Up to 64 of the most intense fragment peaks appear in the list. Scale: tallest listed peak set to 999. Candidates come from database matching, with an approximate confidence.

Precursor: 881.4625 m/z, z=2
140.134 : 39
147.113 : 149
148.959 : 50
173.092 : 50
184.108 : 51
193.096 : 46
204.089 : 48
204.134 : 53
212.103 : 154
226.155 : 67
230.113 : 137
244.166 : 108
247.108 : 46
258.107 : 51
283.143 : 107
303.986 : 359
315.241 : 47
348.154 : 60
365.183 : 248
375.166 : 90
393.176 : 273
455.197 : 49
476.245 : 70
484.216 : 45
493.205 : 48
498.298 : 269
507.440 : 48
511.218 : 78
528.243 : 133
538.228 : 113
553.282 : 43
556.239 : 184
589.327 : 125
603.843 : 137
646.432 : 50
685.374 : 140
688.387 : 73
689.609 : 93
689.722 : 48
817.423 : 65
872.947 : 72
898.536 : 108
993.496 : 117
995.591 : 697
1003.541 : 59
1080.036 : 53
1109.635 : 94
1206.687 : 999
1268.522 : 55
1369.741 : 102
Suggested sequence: TAGYYPNPPLVLSNAGK
Est. probability: 99%
Modifications: none
Monoisotopic mass: 1760.9097 Da
Precursor error: +0.4 ppm
Matched intensity: 69%
Bond coverage: 11 of 16
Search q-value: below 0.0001
Species: Bos taurus
Neutral mass: 1760.910 Da
Order taken from the database: T1-A2, P9-V11, S13-A15
Explained peaks: 147.113 -> y1, 173.092 -> b2, 204.134 -> y2, 212.103 -> b3-H2O, 230.113 -> b3, 365.183 -> a4, 375.166 -> b4-H2O, 393.176 -> b4, 476.245 -> y5, 498.298 -> y10++, 528.243 -> a5, 538.228 -> b5-H2O, 556.239 -> b5, 589.327 -> y6, 603.843 -> y12++, 685.374 -> y13++, 872.947 -> prec-NH3++, 898.536 -> y9, 995.591 -> y10, 1109.635 -> y11, 1206.687 -> y12, 1369.741 -> y13

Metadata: The specimen is from Bos taurus. Proteins were subjected to digestion with trypsin. Fragmentation: HCD; instrument: Q Exactive.